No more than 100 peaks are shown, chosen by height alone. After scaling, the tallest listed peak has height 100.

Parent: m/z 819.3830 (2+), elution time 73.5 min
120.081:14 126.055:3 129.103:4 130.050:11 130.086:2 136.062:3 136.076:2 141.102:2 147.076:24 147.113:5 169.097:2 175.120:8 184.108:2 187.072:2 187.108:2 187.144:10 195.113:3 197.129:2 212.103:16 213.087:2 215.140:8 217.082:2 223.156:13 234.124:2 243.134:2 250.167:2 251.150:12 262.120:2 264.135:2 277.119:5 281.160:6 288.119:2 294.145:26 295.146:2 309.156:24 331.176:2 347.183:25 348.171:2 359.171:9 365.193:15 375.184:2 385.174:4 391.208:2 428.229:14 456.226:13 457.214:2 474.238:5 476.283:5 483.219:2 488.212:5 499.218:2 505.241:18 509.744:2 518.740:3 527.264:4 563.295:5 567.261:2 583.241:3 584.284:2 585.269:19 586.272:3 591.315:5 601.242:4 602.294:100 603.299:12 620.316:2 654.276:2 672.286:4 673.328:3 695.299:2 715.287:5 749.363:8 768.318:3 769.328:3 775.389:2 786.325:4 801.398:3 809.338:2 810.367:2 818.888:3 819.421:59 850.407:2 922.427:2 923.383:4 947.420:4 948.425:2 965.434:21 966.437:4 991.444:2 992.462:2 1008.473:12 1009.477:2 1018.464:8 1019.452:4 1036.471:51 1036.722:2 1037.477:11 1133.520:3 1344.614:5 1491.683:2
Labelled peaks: 120.081 (imm(F)); 130.050 (y1-NH3); 141.102 (int AP-CO); 147.076 (y1); 169.097 (int AP); 184.108 (int NP-CO); 187.072 (int GE); 195.113 (int PP); 212.103 (int NP); 217.082 (int TD); 223.156 (a2); 234.124 (int NF-CO); 251.150 (b2); 262.120 (int NF); 277.119 (y2-NH3); 288.119 (int TGE); 294.145 (y2); 295.146 (y2 isotope); 309.156 (int PPN); 347.183 (b3-H2O); 348.171 (b3-NH3); 359.171 (int PNF); 365.193 (b3); 375.184 (b7++); 385.174 (int PTGE); 456.226 (int PPNF); 483.219 (b9++); 488.212 (y4-NH3); 505.241 (y4); 518.740 (b10++); 563.295 (b5); 567.261 (b11++); 585.269 (y5-NH3); 586.272 (y5-NH3 isotope); 602.294 (y5); 603.299 (y5 isotope); 620.316 (b6); 673.328 (y6); 749.363 (b7); 850.407 (b8); 947.420 (b9-H2O); 948.425 (b9-H2O isotope); 965.434 (b9); 966.437 (b9 isotope); 1008.473 (a10); 1009.477 (a10 isotope); 1019.452 (b10-NH3); 1036.471 (b10); 1037.477 (b10 isotope); 1133.520 (b11); 1344.614 (b13); 1491.683 (b14)
Top candidate: HINPTGETDAPPNFQ
Confidence: confident, 99%
Lower-ranked matches: none in contention
Mods: none
Chemical formula: C71H104N20O25
Error: +2.0 ppm
Bonds covered: 11 of 14
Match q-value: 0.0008
Peptide ends: one end was not made by the enzyme

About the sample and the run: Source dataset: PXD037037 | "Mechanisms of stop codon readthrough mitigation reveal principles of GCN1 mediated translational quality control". The study's record names Caenorhabditis elegans and Homo sapiens. Digested with trypsin. The mass spectrometer used was Q Exactive HF, with HCD as the fragmentation method.